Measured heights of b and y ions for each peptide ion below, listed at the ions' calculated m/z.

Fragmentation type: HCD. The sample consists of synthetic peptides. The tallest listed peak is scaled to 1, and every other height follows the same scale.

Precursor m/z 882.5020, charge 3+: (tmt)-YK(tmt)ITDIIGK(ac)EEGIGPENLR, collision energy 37
mz:175.119; i:0.07; assignment:y1 / mz:288.203; i:0.03; assignment:y2 / mz:375.749; i:0.03; assignment:b2²⁺ / mz:393.234; i:0.03; assignment:b1 / mz:402.246; i:0.06; assignment:y3 / mz:432.291; i:0.03; assignment:b3²⁺ / mz:482.815; i:0.03; assignment:b4²⁺ / mz:540.329; i:1.00; assignment:b5²⁺ /
mz:596.871; i:0.21; assignment:b6²⁺ / mz:628.341; i:0.05; assignment:y5 / mz:653.413; i:0.09; assignment:b7²⁺ / mz:681.924; i:0.06; assignment:b8²⁺ / mz:685.363; i:0.18; assignment:y6 / mz:750.491; i:0.03; assignment:b2 / mz:766.976; i:0.06; assignment:b9²⁺ / mz:798.447; i:0.03; assignment:y7 /
mz:831.498; i:0.05; assignment:b10²⁺ / mz:855.468; i:0.14; assignment:y8 / mz:863.576; i:0.02; assignment:b3 / mz:896.019; i:0.03; assignment:b11²⁺ / mz:924.530; i:0.05; assignment:b12²⁺ / mz:984.511; i:0.08; assignment:y9 / mz:1079.650; i:0.12; assignment:b5 / mz:1113.553; i:0.07; assignment:y10 /
mz:1192.734; i:0.04; assignment:b6 / mz:1236.193; i:0.01; assignment:b18²⁺ / mz:1283.659; i:0.02; assignment:y11 / mz:1305.818; i:0.03; assignment:b7 / mz:1340.680; i:0.11; assignment:y12 / mz:1362.840; i:0.01; assignment:b8 / mz:1453.765; i:0.03; assignment:y13 / mz:1566.849; i:0.02; assignment:y14

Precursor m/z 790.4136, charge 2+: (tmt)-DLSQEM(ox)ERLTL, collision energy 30
mz:233.150; i:0.20; assignment:y2 / mz:345.197; i:1.00; assignment:b1 / mz:458.281; i:0.37; assignment:b2 / mz:502.335; i:0.37; assignment:y4 / mz:545.313; i:0.22; assignment:b3 / mz:617.800; i:0.50; assignment:b8²⁺ / mz:631.377; i:0.12; assignment:y5 / mz:673.372; i:0.29; assignment:b4 /
mz:674.342; i:0.26; assignment:b9²⁺ / mz:724.866; i:0.47; assignment:b10²⁺ / mz:778.413; i:0.17; assignment:y6 / mz:802.414; i:0.64; assignment:b5 / mz:949.450; i:0.08; assignment:b6 / mz:1035.514; i:0.05; assignment:y8 / mz:1078.492; i:0.14; assignment:b7 / mz:1122.546; i:0.15; assignment:y9 /
mz:1235.630; i:0.22; assignment:y10

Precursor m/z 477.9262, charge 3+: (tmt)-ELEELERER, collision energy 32
mz:175.119; i:0.54; assignment:y1 / mz:230.635; i:0.39; assignment:y3²⁺ / mz:295.156; i:0.05; assignment:y4²⁺ / mz:304.162; i:0.13; assignment:y2 / mz:351.698; i:1.00; assignment:y5²⁺ / mz:359.213; i:0.30; assignment:b1 / mz:416.220; i:0.69; assignment:y6²⁺ / mz:460.263; i:0.05; assignment:y3 /
mz:472.297; i:0.48; assignment:b2 / mz:480.741; i:0.04; assignment:y7²⁺ / mz:537.283; i:0.33; assignment:y8²⁺ / mz:564.809; i:0.20; assignment:b7²⁺ / mz:589.305; i:0.05; assignment:y4 / mz:601.339; i:0.90; assignment:b3 / mz:629.330; i:0.47; assignment:b8²⁺ / mz:702.389; i:0.15; assignment:y5 /
mz:730.382; i:0.89; assignment:b4 / mz:831.432; i:0.02; assignment:y6 / mz:843.466; i:0.10; assignment:b5 / mz:972.509; i:0.12; assignment:b6 / mz:1073.559; i:0.02; assignment:y8

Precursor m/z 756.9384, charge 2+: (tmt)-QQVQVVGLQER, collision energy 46
mz:175.119; i:0.75; assignment:y1 / mz:304.162; i:0.10; assignment:y2 / mz:358.229; i:0.80; assignment:b1 / mz:432.220; i:0.06; assignment:y3 / mz:486.287; i:1.00; assignment:b2 / mz:545.304; i:0.06; assignment:y4 / mz:585.356; i:0.51; assignment:b3 / mz:602.326; i:0.09; assignment:y5 /
mz:701.394; i:0.10; assignment:y6 / mz:713.414; i:0.78; assignment:b4 / mz:800.462; i:0.06; assignment:y7 / mz:812.483; i:0.23; assignment:b5 / mz:928.521; i:0.06; assignment:y8 / mz:968.573; i:0.07; assignment:b7 / mz:1027.589; i:0.06; assignment:y9 / mz:1155.648; i:0.03; assignment:y10

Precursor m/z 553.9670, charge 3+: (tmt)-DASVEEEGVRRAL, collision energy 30
mz:132.102; i:0.04; assignment:y1 / mz:336.219; i:1.00; assignment:y6²⁺ / mz:345.197; i:0.16; assignment:b1 / mz:359.240; i:0.06; assignment:y3 / mz:400.741; i:0.89; assignment:y7²⁺ / mz:416.234; i:0.07; assignment:b2 / mz:465.262; i:0.77; assignment:y8²⁺ / mz:503.266; i:0.32; assignment:b3 /
mz:602.335; i:0.51; assignment:b4 / mz:622.833; i:0.09; assignment:y11²⁺ / mz:651.330; i:0.09; assignment:b10²⁺ / mz:658.352; i:0.35; assignment:y12²⁺ / mz:731.377; i:0.58; assignment:b5 / mz:860.420; i:0.39; assignment:b6 / mz:989.462; i:0.19; assignment:b7

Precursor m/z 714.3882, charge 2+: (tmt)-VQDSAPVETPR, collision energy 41
mz:175.119; i:0.31; assignment:y1 / mz:272.172; i:0.42; assignment:y2 / mz:329.239; i:0.47; assignment:b1 / mz:373.219; i:0.40; assignment:y3 / mz:457.297; i:0.22; assignment:b2 / mz:502.262; i:0.06; assignment:y4 / mz:572.324; i:0.75; assignment:b3 / mz:601.330; i:0.02; assignment:y5 /
mz:659.356; i:0.49; assignment:b4 / mz:698.383; i:0.23; assignment:y6 / mz:730.393; i:1.00; assignment:b5 / mz:769.420; i:0.12; assignment:y7 / mz:827.446; i:0.11; assignment:b6 / mz:856.452; i:0.75; assignment:y8 / mz:926.514; i:0.18; assignment:b7 / mz:971.479; i:0.12; assignment:y9 /
mz:1055.557; i:0.18; assignment:b8 / mz:1099.538; i:0.20; assignment:y10 / mz:1156.605; i:0.03; assignment:b9

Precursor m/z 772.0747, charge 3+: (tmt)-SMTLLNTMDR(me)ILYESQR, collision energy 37
mz:175.119; i:0.61; assignment:y1 / mz:303.178; i:0.08; assignment:y2 / mz:317.202; i:0.21; assignment:b1 / mz:390.210; i:0.51; assignment:y3 / mz:448.243; i:0.14; assignment:b2 / mz:519.252; i:0.13; assignment:y4 / mz:539.804; i:1.00; assignment:y8²⁺ / mz:549.290; i:0.35; assignment:b3 /
mz:597.317; i:0.04; assignment:y9²⁺ / mz:662.374; i:0.59; assignment:b4 / mz:682.315; i:0.32; assignment:y5 / mz:703.870; i:0.11; assignment:b10²⁺ / mz:713.361; i:0.07; assignment:y11²⁺ / mz:760.412; i:0.19; assignment:b11²⁺ / mz:770.383; i:0.06; assignment:y12²⁺ / mz:775.459; i:0.40; assignment:b5 /
mz:795.400; i:0.48; assignment:y6 / mz:816.954; i:0.32; assignment:b12²⁺ / mz:826.925; i:0.08; assignment:y13²⁺ / mz:883.467; i:0.07; assignment:y14²⁺ / mz:889.501; i:0.21; assignment:b6 / mz:898.486; i:0.19; assignment:b13²⁺ / mz:908.484; i:0.30; assignment:y7 / mz:933.991; i:0.10; assignment:y15²⁺ /
mz:963.007; i:0.38; assignment:b14²⁺ / mz:990.549; i:0.10; assignment:b7 / mz:999.511; i:0.14; assignment:y16²⁺ / mz:1006.523; i:0.15; assignment:b15²⁺ / mz:1070.553; i:0.22; assignment:b16²⁺ / mz:1236.617; i:0.23; assignment:b9